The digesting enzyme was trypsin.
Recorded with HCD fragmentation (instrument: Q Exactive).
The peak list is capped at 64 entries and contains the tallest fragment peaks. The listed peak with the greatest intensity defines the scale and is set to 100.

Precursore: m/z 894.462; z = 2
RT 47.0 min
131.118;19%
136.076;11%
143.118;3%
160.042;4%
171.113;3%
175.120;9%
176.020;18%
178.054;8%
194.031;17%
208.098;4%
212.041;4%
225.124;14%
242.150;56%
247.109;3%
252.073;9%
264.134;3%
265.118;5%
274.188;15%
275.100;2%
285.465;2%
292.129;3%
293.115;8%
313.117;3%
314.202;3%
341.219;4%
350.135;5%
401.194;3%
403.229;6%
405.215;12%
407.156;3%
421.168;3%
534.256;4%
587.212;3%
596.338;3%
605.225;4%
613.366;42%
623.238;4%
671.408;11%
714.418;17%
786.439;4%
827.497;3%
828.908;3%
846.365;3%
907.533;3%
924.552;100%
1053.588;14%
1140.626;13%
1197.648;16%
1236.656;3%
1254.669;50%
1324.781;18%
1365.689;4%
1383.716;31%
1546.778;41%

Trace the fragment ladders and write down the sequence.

The neutral mass calculated from the precursor m/z 894.462 and charge 2+ is 1786.909 Da.

The y-ion series, read from the C-terminus, with a start of 19.018 (water plus a proton):
y1 175.120: +156.102 = R
y2 274.188: +99.068 = V
y3 403.229: +129.041 = E
y5 613.366: +210.137 = a gap that may be L/I + P (this step gives no order)
y6 714.418: +101.052 = T
y7 827.497: +113.079 = L/I
y8 924.552: +97.055 = P
y9 1053.588: +129.036 = E
y10 1140.626: +87.038 = S
y11 1197.648: +57.022 = G
y12 1254.669: +57.021 = G
y13 1383.716: +129.047 = E
y14 1546.778: +163.062 = Y
Delta mass, final y ion to intact peptide (MH+): 241.14 = a gap that may be L/I + Q (this step gives no order)

Beginning at a proton (1.007), read the b ions from the N-terminus:
b2 242.150: +241.143 = a gap that may be L/I + Q (this step gives no order)
b3 405.215: +163.065 = Y
b4 534.256: +129.041 = E

Partial sequence: [241.143 Da]YEGGSEPLT[210.137 Da]EVR. Any L could be I.

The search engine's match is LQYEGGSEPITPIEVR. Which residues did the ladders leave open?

- LQ: calculated 241.143, observed 241.143
- PI: calculated 210.137, observed 210.137
Total: 1786.910 Da calculated, 1786.909 Da from the precursor.

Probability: 99%
Interpreted peaks: 924.552: y_8 | 242.150: b_2 | 1254.669: y_12 | 613.366: y_5 | 1546.778: y_14 | 1383.716: y_13 | 714.418: y_6 | 1197.648: y_11 | 274.188: y_2 | 1053.588: y_9 | 225.124: b_2-NH3 | 1140.626: y_10 | 405.215: b_3 | 136.076: Y immonium | 175.120: y_1 | 293.115: internal YE | 403.229: y_3 | 350.135: internal YEG | 265.118: internal YE-CO | 1365.689: y_13-H2O | 534.256: b_4 | 828.908: y_15-H2O^2 | 907.533: y_8-NH3 | 264.134: internal QY-CO | 1236.656: y_12-H2O | 596.338: y_5-NH3 | 846.365: b_8-H2O | 407.156: internal YEGG | 292.129: internal QY | 827.497: y_7 | 275.100: internal YE-H2O